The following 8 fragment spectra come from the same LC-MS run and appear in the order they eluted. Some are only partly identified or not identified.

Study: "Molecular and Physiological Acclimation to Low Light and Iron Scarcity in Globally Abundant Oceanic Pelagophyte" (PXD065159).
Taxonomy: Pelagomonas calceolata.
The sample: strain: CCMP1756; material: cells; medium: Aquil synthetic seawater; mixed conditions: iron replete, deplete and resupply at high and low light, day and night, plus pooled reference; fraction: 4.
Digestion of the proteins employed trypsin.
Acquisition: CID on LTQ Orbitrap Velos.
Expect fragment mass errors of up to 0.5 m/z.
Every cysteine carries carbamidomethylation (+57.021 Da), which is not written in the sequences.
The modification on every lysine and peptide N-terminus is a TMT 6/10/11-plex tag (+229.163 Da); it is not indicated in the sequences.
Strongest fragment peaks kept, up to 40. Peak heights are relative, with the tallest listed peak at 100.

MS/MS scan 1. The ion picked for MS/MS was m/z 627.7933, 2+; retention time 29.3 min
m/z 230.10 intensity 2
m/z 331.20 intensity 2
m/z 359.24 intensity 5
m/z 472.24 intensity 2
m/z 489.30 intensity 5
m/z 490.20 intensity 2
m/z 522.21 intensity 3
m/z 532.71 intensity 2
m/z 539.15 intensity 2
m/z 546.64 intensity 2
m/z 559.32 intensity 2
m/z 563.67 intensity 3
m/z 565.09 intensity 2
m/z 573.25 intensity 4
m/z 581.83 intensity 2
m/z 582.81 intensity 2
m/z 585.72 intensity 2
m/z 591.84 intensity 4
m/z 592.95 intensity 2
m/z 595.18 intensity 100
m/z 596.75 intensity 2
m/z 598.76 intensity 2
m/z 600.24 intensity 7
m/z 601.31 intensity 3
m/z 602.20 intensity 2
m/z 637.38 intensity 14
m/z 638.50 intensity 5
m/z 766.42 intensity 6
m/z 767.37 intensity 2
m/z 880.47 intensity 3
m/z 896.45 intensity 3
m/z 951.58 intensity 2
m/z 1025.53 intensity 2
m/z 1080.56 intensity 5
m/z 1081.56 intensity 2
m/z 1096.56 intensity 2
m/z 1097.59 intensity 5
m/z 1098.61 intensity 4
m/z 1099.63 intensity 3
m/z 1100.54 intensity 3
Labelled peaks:
y4 489.30
y7 896.45
b1 359.24
b2 522.21
b3 637.38
b4 766.42
b5 880.47
b6 951.58
b7 1080.56
y5-H2O 600.24
a1 331.20
y4 isotope 490.20
b3 isotope 638.50
b4 isotope 767.37
b7 isotope 1081.56
Candidate sequences:
#1 EYDENAER 0.98
Calculated monoisotopic mass: 1253.5727 Da

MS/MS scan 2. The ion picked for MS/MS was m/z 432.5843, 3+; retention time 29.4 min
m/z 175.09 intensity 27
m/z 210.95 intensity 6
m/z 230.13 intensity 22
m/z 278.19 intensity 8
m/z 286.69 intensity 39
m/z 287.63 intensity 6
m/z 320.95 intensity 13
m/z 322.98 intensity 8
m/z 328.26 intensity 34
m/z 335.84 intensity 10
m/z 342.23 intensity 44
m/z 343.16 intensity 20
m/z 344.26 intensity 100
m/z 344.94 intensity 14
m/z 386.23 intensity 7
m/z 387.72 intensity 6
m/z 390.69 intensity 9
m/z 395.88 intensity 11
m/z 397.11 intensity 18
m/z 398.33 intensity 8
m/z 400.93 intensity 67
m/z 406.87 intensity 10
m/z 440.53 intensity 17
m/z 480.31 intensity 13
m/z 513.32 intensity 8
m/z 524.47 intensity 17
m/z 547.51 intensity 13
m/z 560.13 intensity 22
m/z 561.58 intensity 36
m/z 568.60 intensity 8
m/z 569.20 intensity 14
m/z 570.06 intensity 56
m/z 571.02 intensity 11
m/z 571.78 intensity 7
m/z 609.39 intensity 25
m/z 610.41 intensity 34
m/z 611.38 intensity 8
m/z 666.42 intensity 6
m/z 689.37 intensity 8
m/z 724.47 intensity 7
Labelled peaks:
y1 175.09
y4++ 286.69
y5++ 344.26
y5+++ 230.13
b2 480.31
b3 609.39
b4 724.47
b7++ 561.58
Candidate sequences:
#1 LHEDRLQR 0.85
Calculated monoisotopic mass: 1294.7309 Da

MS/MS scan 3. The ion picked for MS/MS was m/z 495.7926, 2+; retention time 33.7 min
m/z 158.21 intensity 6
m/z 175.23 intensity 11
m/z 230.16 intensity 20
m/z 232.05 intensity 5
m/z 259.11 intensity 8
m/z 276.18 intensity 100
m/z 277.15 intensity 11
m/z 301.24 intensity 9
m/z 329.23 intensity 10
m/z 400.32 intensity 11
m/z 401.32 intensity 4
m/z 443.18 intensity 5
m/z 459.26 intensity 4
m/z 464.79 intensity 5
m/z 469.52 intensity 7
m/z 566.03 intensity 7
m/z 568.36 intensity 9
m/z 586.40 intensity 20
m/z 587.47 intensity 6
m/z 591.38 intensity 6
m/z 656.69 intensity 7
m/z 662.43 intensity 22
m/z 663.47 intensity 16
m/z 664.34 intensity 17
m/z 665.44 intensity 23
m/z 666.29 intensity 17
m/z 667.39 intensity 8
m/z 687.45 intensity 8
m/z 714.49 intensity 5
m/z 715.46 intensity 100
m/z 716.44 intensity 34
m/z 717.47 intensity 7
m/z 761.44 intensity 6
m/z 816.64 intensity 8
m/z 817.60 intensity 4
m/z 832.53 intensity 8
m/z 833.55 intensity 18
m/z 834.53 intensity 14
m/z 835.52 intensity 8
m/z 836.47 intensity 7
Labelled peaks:
y1 175.23
y2 276.18
y5 591.38
y6 662.43
b1 329.23
b2 400.32
b4 586.40
b5 715.46
b6 816.64
y1-NH3 158.21
y2-NH3 259.11
b4-H2O 568.36
a1 301.24
a3 459.26
a5 687.45
b2 isotope 401.32
b4 isotope 587.47
b5 isotope 716.44
b6 isotope 817.60
Candidate sequences:
#1 VASVETR 0.70

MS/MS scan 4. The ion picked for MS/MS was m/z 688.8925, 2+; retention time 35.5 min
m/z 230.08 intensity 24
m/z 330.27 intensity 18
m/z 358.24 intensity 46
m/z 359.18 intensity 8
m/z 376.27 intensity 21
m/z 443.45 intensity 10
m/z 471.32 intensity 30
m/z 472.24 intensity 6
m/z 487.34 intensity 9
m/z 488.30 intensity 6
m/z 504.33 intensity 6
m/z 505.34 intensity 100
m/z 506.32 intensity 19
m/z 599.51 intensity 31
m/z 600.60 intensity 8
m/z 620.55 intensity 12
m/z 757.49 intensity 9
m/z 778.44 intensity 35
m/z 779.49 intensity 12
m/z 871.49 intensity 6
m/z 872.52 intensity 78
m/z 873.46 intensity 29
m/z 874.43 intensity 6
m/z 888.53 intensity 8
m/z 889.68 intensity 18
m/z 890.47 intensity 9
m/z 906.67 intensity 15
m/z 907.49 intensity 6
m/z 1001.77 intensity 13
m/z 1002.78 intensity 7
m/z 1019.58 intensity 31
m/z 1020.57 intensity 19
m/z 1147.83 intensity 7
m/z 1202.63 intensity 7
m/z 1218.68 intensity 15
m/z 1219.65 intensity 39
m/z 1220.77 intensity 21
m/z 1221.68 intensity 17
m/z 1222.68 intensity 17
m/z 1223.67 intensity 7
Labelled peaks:
y1 376.27
y2 505.34
y3 620.55
y5 778.44
y6 906.67
y7 1019.58
b1 358.24
b2 471.32
b3 599.51
b5 757.49
b6 872.52
y2-H2O 487.34
y6-H2O 888.53
a1 330.27
a2 443.45
b2 isotope 472.24
y2 isotope 506.32
b3 isotope 600.60
y5 isotope 779.49
b6 isotope 873.46
y6 isotope 907.49
y7 isotope 1020.57
Candidate sequences:
#1 QIQSADEK 0.95
Calculated monoisotopic mass: 1375.7713 Da

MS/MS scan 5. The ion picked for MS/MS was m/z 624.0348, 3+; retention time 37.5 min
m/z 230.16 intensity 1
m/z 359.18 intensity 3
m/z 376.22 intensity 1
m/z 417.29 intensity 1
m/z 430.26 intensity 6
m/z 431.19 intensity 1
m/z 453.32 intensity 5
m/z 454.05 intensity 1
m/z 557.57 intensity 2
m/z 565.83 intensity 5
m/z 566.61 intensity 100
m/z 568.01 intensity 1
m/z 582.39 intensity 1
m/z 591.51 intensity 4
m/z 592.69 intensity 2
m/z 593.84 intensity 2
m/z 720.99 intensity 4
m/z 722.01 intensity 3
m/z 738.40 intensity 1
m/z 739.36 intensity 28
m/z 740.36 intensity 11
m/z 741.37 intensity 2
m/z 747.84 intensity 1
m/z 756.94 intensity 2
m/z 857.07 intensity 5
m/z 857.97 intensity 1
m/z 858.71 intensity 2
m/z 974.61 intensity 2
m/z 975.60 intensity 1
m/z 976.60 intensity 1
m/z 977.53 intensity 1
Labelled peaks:
y4++ 453.32
y6++ 566.61
y9++ 720.99
y10++ 756.94
b2 430.26
b5 739.36
b2 isotope 431.19
b5 isotope 740.36
Candidate sequences:
#1 EAPPDPEATKK 0.90
Calculated monoisotopic mass: 1869.0816 Da

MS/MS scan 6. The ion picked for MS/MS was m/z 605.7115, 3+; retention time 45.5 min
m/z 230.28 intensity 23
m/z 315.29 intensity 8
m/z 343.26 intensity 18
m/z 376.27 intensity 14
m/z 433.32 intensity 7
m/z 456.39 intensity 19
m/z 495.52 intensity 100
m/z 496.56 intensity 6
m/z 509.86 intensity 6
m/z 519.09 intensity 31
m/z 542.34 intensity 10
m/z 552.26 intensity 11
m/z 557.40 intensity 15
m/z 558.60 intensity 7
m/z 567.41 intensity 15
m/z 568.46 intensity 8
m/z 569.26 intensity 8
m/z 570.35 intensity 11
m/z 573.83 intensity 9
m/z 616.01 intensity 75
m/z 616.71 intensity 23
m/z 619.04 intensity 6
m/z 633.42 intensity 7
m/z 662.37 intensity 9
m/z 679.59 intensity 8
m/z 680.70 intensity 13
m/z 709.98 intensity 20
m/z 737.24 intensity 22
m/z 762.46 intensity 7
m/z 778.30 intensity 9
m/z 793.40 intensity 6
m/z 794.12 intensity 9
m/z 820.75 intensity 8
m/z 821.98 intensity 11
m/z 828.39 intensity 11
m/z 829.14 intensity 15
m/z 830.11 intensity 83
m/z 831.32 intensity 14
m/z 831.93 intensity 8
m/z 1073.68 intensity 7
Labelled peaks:
y1 376.27
y4 679.59
y5++ 519.09
y7++ 616.01
y8++ 680.70
y9++ 737.24
b1 343.26
b2 456.39
b6++ 569.26
y4-NH3 662.37
y5-H2O++ 509.86
a1 315.29
a3 557.40
y6++ or b3-H2O 567.41
Candidate sequences:
#1 LLEPPKSSEK 0.98
Calculated monoisotopic mass: 1814.1122 Da

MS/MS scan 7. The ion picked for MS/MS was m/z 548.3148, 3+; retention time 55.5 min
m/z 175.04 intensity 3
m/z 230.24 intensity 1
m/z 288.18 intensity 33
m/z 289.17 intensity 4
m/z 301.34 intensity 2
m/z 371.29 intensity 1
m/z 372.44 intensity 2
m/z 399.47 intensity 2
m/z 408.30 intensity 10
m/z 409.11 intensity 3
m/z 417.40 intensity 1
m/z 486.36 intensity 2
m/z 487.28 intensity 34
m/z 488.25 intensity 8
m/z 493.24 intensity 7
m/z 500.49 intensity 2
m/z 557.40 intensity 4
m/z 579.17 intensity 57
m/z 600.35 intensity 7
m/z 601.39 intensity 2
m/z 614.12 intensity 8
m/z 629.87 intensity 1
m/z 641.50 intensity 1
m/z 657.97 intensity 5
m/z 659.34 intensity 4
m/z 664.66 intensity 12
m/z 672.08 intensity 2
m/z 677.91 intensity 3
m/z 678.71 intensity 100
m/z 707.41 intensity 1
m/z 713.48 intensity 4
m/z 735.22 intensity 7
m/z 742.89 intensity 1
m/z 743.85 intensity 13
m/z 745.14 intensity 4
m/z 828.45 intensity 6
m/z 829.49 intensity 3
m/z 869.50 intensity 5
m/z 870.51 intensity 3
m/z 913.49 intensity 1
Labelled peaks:
y1 175.04
y2 288.18
y5 659.34
y6++ 408.30
y9++ 579.17
b3 487.28
b4 600.35
b5 713.48
b6 828.45
b7++ 493.24
b8++ 557.40
b9++ 614.12
b10++ 678.71
b3 isotope 488.25
b4 isotope 601.39
b6 isotope 829.49
Candidate sequences:
#1 AADILDREIEIR 0.99
Calculated monoisotopic mass: 1641.9253 Da

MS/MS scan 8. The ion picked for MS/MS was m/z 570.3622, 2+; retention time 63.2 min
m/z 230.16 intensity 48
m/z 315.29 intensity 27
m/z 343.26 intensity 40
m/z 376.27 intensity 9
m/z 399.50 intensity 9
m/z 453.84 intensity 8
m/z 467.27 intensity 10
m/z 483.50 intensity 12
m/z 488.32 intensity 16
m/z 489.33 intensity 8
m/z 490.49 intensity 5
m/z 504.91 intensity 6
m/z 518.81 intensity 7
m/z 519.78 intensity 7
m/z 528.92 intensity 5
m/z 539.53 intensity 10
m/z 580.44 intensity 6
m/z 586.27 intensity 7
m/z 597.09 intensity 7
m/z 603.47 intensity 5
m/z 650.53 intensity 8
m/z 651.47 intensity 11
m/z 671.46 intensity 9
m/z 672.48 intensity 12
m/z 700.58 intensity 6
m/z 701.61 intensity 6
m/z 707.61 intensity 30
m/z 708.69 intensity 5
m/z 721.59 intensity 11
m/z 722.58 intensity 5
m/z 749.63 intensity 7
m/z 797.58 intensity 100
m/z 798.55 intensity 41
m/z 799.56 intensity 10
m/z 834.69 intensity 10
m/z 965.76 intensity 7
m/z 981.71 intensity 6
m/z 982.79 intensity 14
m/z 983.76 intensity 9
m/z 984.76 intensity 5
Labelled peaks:
y5 603.47
y6 700.58
y7 797.58
y7++ 399.50
b1 343.26
b4 650.53
b5 721.59
b6 834.69
b7 965.76
a1 315.29
b5 isotope 722.58
y7 isotope 798.55
Candidate sequences:
#1 LPPLALMR 0.95
Calculated monoisotopic mass: 1138.7099 Da